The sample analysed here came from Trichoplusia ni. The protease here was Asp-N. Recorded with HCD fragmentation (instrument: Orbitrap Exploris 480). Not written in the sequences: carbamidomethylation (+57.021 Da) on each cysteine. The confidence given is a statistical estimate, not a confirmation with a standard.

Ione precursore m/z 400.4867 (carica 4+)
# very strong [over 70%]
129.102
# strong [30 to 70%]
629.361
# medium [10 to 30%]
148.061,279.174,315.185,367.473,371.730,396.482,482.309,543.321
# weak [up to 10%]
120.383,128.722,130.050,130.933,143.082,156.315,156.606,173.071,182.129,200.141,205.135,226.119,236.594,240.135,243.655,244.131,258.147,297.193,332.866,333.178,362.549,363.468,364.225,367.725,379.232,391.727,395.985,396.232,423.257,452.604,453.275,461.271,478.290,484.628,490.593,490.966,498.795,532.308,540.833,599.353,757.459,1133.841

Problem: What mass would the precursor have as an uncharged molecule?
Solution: Taking the proton mass 1.00728 off the m/z and then multiplying by 4 gives 1597.918 Da.

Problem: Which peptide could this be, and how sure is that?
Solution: DKKAAAEKKPAKGKE
Estimated probability: 0.99

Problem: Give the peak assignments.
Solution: y1-H2O = 130.050 | y1 = 148.061 | b2-H2O = 226.119 | b2 = 244.131 | y2-H2O = 258.147 | int KPA = 297.193 | y6++ = 315.185 | y3 = 333.178 | y10+++ = 362.549 | y14++++ = 371.730 | y7++ = 379.232 | p-H2O++++ = 395.985 | p-NH3++++ = 396.232 | p-NH3++++ iso1 = 396.482 | y13+++ = 452.604 | y4 = 461.271 | int PAKGK = 482.309 | b14+++ = 484.628 | y9-H2O++ = 498.795 | y5 = 532.308 | y10++ = 543.321 | y6 = 629.361 | y7 = 757.459